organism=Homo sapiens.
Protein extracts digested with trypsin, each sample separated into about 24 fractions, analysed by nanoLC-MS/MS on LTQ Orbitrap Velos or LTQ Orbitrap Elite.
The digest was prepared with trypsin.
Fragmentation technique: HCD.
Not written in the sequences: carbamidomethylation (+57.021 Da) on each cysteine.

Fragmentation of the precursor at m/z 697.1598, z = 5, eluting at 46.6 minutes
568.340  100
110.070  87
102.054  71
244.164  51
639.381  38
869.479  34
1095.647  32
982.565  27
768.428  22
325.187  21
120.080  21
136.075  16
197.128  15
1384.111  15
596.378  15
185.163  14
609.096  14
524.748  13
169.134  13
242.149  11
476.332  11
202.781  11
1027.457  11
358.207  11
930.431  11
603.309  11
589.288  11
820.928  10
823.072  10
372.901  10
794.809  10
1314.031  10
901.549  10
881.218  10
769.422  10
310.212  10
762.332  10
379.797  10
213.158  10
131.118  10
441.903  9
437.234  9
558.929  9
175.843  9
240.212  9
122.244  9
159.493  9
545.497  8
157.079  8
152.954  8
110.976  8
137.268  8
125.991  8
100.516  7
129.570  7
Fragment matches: 244.164 (y2 +PK); 358.207 (y3 +N); 568.340 (y5 +PL); 639.381 (y6 +A); 768.428 (y7 +E); 869.479 (y8 +T); 982.565 (y9 +L); 1095.647 (y10 +L); 325.187 (internal-PLN); 102.054 (immonium E); 110.070 (immonium H); 120.080 (immonium F); 136.075 (immonium Y)
Candidate: (carb)-IWHHSFYNELRVAPEEHPTLLTEAPLNPK
Match confidence: 0.90
Elemental formula: C160H237N43O45 | Error: +1.4 ppm | Explained intensity: 55% | Bonds covered: 8 of 28 | Precursor neutral mass: 3480.763 Da | Residues whose order the peaks leave open: I1-T19, P25-L26, P28-K29